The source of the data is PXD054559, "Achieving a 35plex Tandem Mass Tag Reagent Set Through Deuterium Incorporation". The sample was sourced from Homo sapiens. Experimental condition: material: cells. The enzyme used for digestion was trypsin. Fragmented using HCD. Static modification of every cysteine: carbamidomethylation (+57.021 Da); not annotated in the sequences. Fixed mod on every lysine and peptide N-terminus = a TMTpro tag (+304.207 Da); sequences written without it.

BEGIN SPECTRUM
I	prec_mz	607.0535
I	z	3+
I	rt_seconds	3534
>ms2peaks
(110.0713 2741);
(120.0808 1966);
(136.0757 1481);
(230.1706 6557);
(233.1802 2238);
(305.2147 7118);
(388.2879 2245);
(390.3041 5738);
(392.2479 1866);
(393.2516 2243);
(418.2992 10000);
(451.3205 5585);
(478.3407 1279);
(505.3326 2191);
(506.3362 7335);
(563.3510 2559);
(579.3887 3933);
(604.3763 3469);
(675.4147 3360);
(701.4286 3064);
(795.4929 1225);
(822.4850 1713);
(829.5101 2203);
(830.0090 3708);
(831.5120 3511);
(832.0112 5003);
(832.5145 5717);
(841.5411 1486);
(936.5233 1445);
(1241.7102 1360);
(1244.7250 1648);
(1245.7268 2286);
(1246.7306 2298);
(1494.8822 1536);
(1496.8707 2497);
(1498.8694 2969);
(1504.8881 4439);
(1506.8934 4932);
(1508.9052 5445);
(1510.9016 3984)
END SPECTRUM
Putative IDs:
  IWAFNKK (confident)
Chemical formula: C69[13C]21H142N14[15N]6O18
Monoisotopic mass: 1818.1338 Da
Error: +2.7 ppm
Explained intensity: 32%
Bond coverage: 6 of 6
Measured neutral mass: 1818.139 Da
Order not shown by the fragments: none
Peak assignments: 451.32 (y1), 701.43 (y6++), 418.30 (b1), 604.38 (b2), 675.41 (b3), 822.49 (b4), 936.52 (b5), 390.30 (a1), 120.08 (F immonium), 305.21 (cleaved tag)